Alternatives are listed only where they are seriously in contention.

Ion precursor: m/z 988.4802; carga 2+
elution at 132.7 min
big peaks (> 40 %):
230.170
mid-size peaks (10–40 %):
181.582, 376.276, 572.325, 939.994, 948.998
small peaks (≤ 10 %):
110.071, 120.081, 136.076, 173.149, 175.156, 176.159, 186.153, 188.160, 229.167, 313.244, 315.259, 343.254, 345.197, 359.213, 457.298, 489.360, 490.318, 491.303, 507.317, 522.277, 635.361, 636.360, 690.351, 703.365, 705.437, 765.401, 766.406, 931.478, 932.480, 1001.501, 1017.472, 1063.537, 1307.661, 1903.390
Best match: (tmt)-INDMIDS(ph)IEEMK(tmt), probability 99%
PTMs: a TMT 6/10/11-plex tag on the N-terminus, phosphorylation on S7 and a TMT 6/10/11-plex tag on K12
Elemental formula: C75[13C]8H141N16[15N]2O30PS2
Mass error: +0.5 ppm
Matched intensity: 57%
Neutral mass: 1974.946 Da
Residues the ladder does not order: I5-D6, S7-I8
Annotation:
intact tag: 230.170
y1: 376.276
b3: 572.325
b1: 343.254
a1: 315.259
b4: 703.365
y2: 507.317
b6 isotope: 932.480
b2: 457.298
b6: 931.478
y3: 636.360
y4: 765.401

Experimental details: Biological source: Plasmodium falciparum 3D7. Conditions of this sample: strain: 3D7 DiCre PP7-HA:loxP; material: schizonts (saponin-lysed parasite pellet); medium: RPMI 1640 with Albumax II in human erythrocytes; extract: SMOAC phosphopeptide enrichment, basic reversed-phase fractionation; tmt channels: vehicle (DMSO) vs rapamycin-induced PP7 disruption, 5 each; fraction: fraction 4. The protease here was trypsin. Mass spectrometer: Orbitrap Eclipse. Fragmentation method: HCD.